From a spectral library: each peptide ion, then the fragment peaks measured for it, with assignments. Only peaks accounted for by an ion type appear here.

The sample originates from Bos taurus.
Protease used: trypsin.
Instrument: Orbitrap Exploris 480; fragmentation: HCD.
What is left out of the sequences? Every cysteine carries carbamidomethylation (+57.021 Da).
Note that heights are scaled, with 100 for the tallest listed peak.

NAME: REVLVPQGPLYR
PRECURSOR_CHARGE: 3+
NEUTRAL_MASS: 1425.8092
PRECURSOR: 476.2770
m/z  intensité  attribution
136.076  23.4  immonium Y
175.119  37.8  y1
274.663  11.9  y4^2+
283.140  10.2  int. PQG
338.181  10.5  y2
385.219  23.1  b3
407.216  17.4  y7-NH3^2+
415.730  21.9  y7^2+
470.308  36.3  a4
498.303  96.2  b4
548.317  22.8  y4
569.377  78.2  a5
597.371  100.0  b5
605.340  88.0  y5
716.372  25.4  y6-NH3
733.399  41.8  y6
830.451  59.6  y7
END
Confidence in the match: 99%

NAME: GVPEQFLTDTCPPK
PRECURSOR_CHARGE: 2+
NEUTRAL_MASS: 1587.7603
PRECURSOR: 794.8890
m/z  intensité  attribution
120.081  15.3  immonium F
129.102  42.6  a2
147.113  9.8  y1
199.108  36.5  int. PE-CO
227.102  64.6  int. PE
244.166  22.3  y2
341.218  100.0  y3
355.161  67.5  int. PEQ
501.249  16.4  y4
502.229  19.6  int. PEQF
594.790  14.7  y10-H2O^2+
602.295  19.4  y5
615.316  9.8  int. PEQFL
707.837  10.3  y12-H2O^2+
716.843  33.9  y12^2+
818.371  71.4  y7
931.455  56.0  y8
1078.524  63.7  y9
1189.557  21.4  y10-NH3
1206.584  30.7  y10
1335.624  16.1  y11
END
Confidence in the match: 99%

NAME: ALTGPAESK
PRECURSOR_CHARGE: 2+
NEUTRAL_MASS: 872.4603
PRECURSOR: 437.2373
m/z  intensité  attribution
129.102  100.0  y1-H2O
130.086  79.2  y1-NH3
147.113  90.0  y1
157.133  36.0  a2
185.128  13.6  b2
266.142  7.3  y5^2+
531.276  9.8  y5
588.298  12.9  y6
689.346  22.4  y7
END
Confidence in the match: 98%

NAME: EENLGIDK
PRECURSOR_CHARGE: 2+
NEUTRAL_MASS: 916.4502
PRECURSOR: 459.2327
m/z  intensité  attribution
129.102  100.0  y1-H2O
130.086  45.4  y1-NH3
147.113  61.3  y1
231.097  24.6  a2
241.081  31.1  b2-H2O
262.139  75.0  y2
355.124  43.1  b3-H2O
432.245  79.1  y4
545.331  19.8  y5
659.374  27.3  y6
END
Confidence in the match: 99%